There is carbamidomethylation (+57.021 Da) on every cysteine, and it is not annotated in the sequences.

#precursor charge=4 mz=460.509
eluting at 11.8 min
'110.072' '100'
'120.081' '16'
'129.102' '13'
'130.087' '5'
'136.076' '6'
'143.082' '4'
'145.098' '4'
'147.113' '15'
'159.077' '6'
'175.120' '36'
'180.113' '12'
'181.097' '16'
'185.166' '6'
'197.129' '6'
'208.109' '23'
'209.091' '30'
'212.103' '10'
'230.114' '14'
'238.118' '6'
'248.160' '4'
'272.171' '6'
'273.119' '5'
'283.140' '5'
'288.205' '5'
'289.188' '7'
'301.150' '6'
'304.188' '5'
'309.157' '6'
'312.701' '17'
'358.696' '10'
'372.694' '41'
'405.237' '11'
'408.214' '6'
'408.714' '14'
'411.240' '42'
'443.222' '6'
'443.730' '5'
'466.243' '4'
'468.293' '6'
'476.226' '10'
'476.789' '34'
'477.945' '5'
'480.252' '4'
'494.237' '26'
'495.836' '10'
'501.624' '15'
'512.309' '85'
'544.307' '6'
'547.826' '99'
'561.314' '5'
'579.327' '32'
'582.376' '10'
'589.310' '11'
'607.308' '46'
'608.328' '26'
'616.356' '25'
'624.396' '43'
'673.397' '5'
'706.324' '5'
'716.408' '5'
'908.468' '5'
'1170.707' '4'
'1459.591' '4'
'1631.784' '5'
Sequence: [-17.0265]-QPGAASLHAASAAVPVRPR
Confidence in the match: 99%
Alternatives: none close
Modifications: cyclisation to pyroglutamate on the N-terminus
Backbone bonds with an ion: 11 of 18
Protein: Cyclin-I2 (CCNI2, Q6ZMN8)
Residues: 61-79
Species: Homo sapiens
Neutral mass: 1838.007 Da
Stretches of unproven order: Q1-P2, G3-A4, S6-L7, A12-V14, P15-R17
Ions assigned: 110.072 [immonium H]; 143.082 [AA internal]; 159.077 [AS internal]; 175.120 [y1]; 181.097 [a2]; 197.129 [VP internal]; 209.091 [b2]; 212.103 [AAS-H2O internal]; 230.114 [AAS internal]; 238.118 [a3]; 272.171 [y2]; 289.188 [y8(3+)]; 301.150 [AASA internal]; 304.188 [y5-NH3(2+)]; 312.701 [y5(2+)]; 411.240 [y12(3+)]; 476.789 [y9(2+)]; 477.945 [y14(3+)]; 501.624 [y15(3+)]; 512.309 [y10(2+)]; 544.307 [y17(3+)]; 547.826 [y11(2+)]; 616.356 [y12(2+)]; 624.396 [y5]; 716.408 [y14(2+)]

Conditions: The sample was sourced from Homo sapiens. Proteins were cut into peptides with trypsin. Fragmentation method: HCD.